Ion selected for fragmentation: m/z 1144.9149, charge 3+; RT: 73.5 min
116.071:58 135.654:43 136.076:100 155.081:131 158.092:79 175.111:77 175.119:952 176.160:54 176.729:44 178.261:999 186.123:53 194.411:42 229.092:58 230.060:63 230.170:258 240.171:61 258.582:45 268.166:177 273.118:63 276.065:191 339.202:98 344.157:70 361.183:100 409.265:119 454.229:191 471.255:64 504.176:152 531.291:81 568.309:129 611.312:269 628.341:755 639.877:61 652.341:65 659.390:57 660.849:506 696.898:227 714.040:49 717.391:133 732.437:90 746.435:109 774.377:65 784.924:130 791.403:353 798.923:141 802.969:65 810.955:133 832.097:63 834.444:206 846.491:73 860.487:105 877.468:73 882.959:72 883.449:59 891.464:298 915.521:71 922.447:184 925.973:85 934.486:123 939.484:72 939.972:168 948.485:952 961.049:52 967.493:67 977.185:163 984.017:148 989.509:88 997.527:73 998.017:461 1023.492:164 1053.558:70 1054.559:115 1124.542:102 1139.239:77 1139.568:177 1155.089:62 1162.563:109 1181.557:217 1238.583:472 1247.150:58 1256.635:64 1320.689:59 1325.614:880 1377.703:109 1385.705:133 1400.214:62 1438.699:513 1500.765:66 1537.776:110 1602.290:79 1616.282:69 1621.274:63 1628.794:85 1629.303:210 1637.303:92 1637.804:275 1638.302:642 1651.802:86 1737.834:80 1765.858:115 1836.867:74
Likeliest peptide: C(cam)DIDIRK(tmtpro)DLYANNVLSGGTTMYPGIADR, 0.99
Molecular formula: C141[13C]7H239N39[15N]2O48S2; Monoisotopic mass: 3431.7138 Da; Precursor mass error: +2.6 ppm; Matched intensity: 62%; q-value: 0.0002; Order not shown by the fragments: C1-D2, I3-D4, I5-D8, G24-I25, A26-D27
Explained peaks: immonium Y (136.08), internal-PG (155.08), y1-NH3 (158.09), y1 (175.12), internal-NN (229.09), internal-PGI (268.17), y2-NH3 (273.12), b2 (276.07), internal-PGIA (339.20), y3-NH3 (344.16), y3 (361.18), internal-PGIAD (454.23), b4 (504.18), y5 (531.29), y6-NH3 (611.31), y6 (628.34), b8-NH3^2 (652.34), b8^2 (660.85), b9^2 (717.39), y7-NH3 (774.38), y7 (791.40), b10^2 (798.92), b11^2 (834.44), b12^2 (891.46), y8 (922.45), b13-H2O^2 (939.48), b13-NH3^2 (939.97), b13^2 (948.49), b14-NH3^2 (989.51), b14^2 (998.02), y9 (1023.49), b15^2 (1054.56), y10 (1124.54), precursor-NH3^3 (1139.24), precursor-NH3^3 M+1 (1139.57), b18^2 (1155.09), y11 (1181.56), y12 (1238.58), b20-H2O^2 (1247.15), b8 (1320.69), y13 (1325.61), y23-NH3^2 (1400.21), y14 (1438.70), y15 (1537.78), y16 (1651.80), y17 (1765.86)

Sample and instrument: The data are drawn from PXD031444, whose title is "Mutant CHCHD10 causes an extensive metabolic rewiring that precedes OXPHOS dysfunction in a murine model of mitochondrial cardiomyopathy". The sample comes from Mus musculus. The sample: material: heart. Proteins were subjected to digestion with trypsin. Note that the data were acquired on Orbitrap Fusion Lumos with HCD fragmentation.